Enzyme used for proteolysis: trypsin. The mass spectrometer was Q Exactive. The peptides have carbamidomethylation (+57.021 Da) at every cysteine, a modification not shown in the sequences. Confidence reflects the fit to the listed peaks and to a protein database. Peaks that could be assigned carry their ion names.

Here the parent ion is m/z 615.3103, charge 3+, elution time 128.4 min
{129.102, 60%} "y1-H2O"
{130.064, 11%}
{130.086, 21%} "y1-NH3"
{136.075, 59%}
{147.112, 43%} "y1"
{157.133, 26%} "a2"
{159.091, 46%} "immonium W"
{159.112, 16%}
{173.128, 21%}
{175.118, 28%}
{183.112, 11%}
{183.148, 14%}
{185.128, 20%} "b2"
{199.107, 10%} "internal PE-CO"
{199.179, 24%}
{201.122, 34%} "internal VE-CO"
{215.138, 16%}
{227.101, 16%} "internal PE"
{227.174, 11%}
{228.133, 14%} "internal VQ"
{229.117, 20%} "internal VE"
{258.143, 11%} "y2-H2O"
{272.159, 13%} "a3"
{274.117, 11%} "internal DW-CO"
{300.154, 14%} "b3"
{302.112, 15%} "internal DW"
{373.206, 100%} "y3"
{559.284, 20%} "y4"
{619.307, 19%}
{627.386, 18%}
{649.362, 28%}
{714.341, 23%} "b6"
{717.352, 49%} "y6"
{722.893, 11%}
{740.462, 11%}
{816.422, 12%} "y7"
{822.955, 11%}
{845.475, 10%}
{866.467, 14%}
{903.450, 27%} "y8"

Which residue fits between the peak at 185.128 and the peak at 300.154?
A difference of 115.026 is observed; it matches aspartate (D), residue mass 115.027.

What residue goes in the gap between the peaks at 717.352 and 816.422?
The gap equals 99.070 and corresponds to valine (V), which has a residue mass of 99.068.

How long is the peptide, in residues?
16 residues in total.

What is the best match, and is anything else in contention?
#1 LADWVEVQSVSAWPEK - 0.99

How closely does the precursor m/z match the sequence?
Compared with the calculated m/z (615.3123), the error amounts to -3.3 ppm.

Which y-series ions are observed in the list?
y1, y3, y4, y6, y7 and y8.